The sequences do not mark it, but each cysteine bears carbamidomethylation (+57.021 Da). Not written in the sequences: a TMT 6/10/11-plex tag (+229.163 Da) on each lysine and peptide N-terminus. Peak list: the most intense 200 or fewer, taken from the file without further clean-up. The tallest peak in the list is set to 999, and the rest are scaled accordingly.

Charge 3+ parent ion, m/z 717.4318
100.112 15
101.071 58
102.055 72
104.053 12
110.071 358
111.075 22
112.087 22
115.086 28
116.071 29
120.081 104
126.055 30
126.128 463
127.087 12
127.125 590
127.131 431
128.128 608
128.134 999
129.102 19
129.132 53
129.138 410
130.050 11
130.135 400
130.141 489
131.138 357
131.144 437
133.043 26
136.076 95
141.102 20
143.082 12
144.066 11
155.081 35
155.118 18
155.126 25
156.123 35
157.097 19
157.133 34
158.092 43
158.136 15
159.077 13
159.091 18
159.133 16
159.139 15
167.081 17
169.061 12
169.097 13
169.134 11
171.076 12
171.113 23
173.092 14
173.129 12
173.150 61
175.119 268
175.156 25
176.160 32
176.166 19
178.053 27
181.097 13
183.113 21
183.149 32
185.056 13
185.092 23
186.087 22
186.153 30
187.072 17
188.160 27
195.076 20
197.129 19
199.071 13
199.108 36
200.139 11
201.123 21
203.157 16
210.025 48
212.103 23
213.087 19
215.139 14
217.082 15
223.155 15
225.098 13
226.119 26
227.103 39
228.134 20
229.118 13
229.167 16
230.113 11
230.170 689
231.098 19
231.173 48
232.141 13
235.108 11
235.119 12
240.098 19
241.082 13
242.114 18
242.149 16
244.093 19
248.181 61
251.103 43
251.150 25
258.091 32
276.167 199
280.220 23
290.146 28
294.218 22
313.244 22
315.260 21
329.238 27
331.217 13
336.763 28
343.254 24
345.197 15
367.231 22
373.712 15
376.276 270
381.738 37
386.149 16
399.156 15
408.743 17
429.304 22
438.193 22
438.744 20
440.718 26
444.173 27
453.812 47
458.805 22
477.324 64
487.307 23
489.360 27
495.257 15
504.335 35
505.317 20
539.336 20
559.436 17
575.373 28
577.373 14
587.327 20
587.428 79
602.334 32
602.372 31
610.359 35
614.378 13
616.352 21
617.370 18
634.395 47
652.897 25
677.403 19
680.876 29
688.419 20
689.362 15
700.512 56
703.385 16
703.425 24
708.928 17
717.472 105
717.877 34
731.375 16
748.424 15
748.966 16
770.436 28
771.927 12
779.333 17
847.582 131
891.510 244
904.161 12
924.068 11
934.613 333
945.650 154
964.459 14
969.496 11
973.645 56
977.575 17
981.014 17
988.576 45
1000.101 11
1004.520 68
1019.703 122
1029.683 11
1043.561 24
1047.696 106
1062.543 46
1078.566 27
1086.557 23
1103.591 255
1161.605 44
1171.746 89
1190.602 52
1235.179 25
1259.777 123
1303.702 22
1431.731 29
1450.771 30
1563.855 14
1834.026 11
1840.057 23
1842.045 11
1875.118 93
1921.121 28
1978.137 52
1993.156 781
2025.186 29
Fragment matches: 175.119 -> y1, 276.167 -> y2, 381.738 -> y4^2, 891.510 -> y5, 1103.591 -> y7, 1303.702 -> y9, 1450.771 -> y10, 1563.855 -> y11, 587.428 -> b1, 294.218 -> b1^2, 700.512 -> b2, 847.582 -> b3, 934.613 -> b4, 1047.696 -> b5, 1259.777 -> b7, 1875.118 -> b10, 158.092 -> y1-NH3, 495.257 -> y6-NH3^2, 1086.557 -> y7-NH3, 458.805 -> b4-H2O^2, 1029.683 -> b5-H2O, 559.436 -> a1, 1019.703 -> a5, 602.334 -> int. DEK, 616.352 -> int. EKE, 731.375 -> int. DEKE, 102.055 -> immonium E, 112.087 -> immonium R-NH3, 120.081 -> immonium F, 230.170 -> whole tag, 126.128 -> reporter ion, 127.125 -> reporter ion, 127.131 -> reporter ion, 128.128 -> reporter ion, 128.134 -> reporter ion, 129.132 -> reporter ion, 129.138 -> reporter ion, 130.135 -> reporter ion, 130.141 -> reporter ion, 131.138 -> reporter ion, 131.144 -> reporter ion, 231.173 -> whole tag iso1
Proposed sequence: KIFSIPDEKETR
Match confidence: 0.99
Mods: only the fixed ones
Calculated mass: 2149.2715 Da
Mass error: +0.9 ppm
Matched intensity: 61%
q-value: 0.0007
Stretches of unproven order: P6-D7, K9-E10

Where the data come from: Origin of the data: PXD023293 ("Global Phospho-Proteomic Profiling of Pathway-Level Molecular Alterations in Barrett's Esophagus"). The sample was sourced from Homo sapiens. Sample details: material: esophageal biopsy; multiplexed: Barrett's esophagus, paired adjacent normal and non-Barrett's control biopsies. Peptides were generated by digestion with trypsin. Note that the instrument was Q Exactive HF-X. Multiply charged fragments may be listed at their singly charged m/z, since the data were charge-deconvoluted.